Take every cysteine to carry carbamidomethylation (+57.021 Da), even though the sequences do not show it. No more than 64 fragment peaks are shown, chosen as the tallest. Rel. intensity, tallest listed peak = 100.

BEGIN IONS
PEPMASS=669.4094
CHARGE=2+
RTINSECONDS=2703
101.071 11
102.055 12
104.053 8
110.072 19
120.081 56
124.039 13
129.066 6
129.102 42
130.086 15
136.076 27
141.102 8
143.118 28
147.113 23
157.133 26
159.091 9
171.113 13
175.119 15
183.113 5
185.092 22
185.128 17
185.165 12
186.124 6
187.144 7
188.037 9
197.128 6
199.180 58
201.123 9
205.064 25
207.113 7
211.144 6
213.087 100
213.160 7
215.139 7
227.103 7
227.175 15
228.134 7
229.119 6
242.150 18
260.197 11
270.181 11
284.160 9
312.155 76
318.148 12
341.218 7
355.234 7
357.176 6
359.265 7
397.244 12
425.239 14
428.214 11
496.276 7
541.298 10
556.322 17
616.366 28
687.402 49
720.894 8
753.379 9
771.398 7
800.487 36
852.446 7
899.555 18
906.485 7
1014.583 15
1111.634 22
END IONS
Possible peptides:
1. LLPDVIAGAEVIK - secure
Molecular formula: C62H108N14O18
Theoretical neutral mass: 1336.7966 Da
Precursor error: +5.7 ppm
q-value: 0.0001
Protein: Pyrrolidone-carboxylate peptidase (pcp, C7G5Z8)
Protein positions: 41-53
Protein's organism: Roseburia intestinalis
Precursor neutral mass: 1336.804 Da
Explained peaks: immonium E 102.055, y1-H2O 129.102, y1-NH3 130.086, y1 147.113, a2 199.180, b2 227.175, internal IAG 242.150, y2 260.197, internal PDV 312.155, internal VIAG 341.218, internal GAEV 357.176, y3 359.265, internal LPDV 425.239, internal PDVIA 496.276, y11^2 556.322, y6 616.366, y7 687.402, y8 800.487, y9 899.555, y10 1014.583, y11 1111.634

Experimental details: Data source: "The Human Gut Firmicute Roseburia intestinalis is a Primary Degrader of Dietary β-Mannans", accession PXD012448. The biological material was derived from Roseburia intestinalis L1-82. Sample details: strain: L1-82; genome: PRJNA30005; medium: YCFA with 0.5% glucose; time: mid-exponential phase. Proteins were digested with trypsin. MS instrument: Q Exactive | fragmentation: HCD.